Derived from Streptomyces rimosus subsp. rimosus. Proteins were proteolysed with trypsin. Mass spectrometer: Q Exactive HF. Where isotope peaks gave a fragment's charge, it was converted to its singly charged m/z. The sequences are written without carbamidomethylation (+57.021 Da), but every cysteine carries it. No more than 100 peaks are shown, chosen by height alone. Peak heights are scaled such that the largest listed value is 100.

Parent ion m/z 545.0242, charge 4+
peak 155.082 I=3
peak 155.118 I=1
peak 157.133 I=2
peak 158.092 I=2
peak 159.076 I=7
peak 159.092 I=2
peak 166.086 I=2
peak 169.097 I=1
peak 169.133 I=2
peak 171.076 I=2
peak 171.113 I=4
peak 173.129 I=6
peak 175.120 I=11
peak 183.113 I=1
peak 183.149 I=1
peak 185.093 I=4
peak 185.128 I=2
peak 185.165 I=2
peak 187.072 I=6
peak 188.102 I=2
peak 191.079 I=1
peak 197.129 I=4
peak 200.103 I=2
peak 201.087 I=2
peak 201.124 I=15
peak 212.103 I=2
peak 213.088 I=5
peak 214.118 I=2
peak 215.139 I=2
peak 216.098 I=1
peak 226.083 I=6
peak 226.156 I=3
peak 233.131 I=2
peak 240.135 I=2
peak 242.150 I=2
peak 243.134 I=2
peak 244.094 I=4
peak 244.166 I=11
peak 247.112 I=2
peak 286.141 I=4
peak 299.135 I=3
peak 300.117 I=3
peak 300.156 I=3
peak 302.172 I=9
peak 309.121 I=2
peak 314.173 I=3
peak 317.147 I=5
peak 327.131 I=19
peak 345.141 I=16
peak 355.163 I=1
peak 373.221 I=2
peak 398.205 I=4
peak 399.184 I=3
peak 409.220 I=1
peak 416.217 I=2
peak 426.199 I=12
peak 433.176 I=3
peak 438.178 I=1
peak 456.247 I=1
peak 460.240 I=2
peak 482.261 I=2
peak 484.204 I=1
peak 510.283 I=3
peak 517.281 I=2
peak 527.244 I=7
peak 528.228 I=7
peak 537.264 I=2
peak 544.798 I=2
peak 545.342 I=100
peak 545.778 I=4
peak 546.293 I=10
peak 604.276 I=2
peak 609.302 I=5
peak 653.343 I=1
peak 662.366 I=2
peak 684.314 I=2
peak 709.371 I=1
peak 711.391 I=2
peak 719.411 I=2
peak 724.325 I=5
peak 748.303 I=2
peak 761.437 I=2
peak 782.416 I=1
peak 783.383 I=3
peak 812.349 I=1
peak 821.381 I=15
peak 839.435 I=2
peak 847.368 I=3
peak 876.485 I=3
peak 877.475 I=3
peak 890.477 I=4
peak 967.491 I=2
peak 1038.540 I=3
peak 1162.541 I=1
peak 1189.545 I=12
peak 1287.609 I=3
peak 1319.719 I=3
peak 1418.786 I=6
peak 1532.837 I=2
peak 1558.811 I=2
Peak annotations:
ion	m/z
y1	175.12
y3	373.22
y4	510.28
y7	839.44
y9	967.49
y10	1038.54
y15^2+	711.39
y16	1558.81
b2	187.07
b3	286.14
y1-NH3	158.09
a2	159.08
Ranking:
1. DAVDAFHAAAVAAGAESLHTPR (high)
Formula: C94H145N29O31 | Share of listed intensity explained: 9% | Bond coverage: 10 of 21 | Stretches of unproven order: D1-A2, D4-F6, A8-A12, G14-A15, E16-L18, T20-P21